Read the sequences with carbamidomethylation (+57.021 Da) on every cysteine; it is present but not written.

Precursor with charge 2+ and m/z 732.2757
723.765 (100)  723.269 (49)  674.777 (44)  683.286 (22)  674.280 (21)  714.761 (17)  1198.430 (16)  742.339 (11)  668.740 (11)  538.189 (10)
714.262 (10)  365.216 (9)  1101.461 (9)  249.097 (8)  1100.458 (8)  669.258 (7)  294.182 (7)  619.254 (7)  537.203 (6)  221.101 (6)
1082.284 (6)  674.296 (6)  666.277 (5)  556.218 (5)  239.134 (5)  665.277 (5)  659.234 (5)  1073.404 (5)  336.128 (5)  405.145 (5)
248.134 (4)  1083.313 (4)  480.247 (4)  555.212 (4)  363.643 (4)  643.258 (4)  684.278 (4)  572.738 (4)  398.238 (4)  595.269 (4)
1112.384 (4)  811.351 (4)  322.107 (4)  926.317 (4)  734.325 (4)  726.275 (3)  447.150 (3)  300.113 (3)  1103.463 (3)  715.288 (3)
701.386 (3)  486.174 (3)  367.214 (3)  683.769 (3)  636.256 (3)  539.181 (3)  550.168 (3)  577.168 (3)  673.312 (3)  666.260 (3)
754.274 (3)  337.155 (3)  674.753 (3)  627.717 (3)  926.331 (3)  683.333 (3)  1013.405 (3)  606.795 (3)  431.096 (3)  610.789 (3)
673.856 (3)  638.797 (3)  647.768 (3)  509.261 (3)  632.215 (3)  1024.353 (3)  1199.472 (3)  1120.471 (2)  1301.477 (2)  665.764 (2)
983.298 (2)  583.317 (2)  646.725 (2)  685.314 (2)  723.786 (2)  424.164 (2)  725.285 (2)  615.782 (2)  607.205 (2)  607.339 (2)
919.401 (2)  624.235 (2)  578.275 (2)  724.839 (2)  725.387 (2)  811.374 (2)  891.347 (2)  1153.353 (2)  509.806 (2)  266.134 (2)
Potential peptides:
1) QHSSDS[+79.9663]FDDAFK (confident)
Molecular formula: C59H83N16O26P | Error: -2.3 ppm | From protein: Cap-specific mRNA (nucleoside-2'-O-)-methyltransferase 1 (CMTR1, Q8N1G2) | Order not shown by the fragments: Q1-H2
Assignments:
* 294.182 = y2 +FK
* 365.216 = y3 +A
* 480.247 = y4 +D
* 595.269 = y5 +D
* 742.339 = y6 +F
* 1024.353 = y8 +DS[+79.9663]
* 1198.430 = y10 +SS
* 555.212 = b5
* 550.168 = b9++
* 659.234 = b11++ +AF
* 811.351 = y7-H3PO4
* 1013.405 = y9-H3PO4
* 1100.458 = y10-H3PO4
* 619.254 = y11-H3PO4++
* 249.097 = b2-NH3
* 336.128 = b3-NH3
* 537.203 = b5-H2O
* 538.189 = b5-NH3
* 624.235 = b6-H3PO4
* 1153.353 = b10-NH3
* 577.168 = b10-NH3++
* 683.286 = prec-H3PO4++
* 723.269 = prec-H2O++
* 723.765 = prec-NH3++
* 1101.461 = y10-H3PO4 isotope

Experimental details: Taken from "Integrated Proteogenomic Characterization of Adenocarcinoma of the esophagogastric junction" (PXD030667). Origin (species): Homo sapiens. Enzymatic digestion was performed using trypsin. Instrument = autoflex.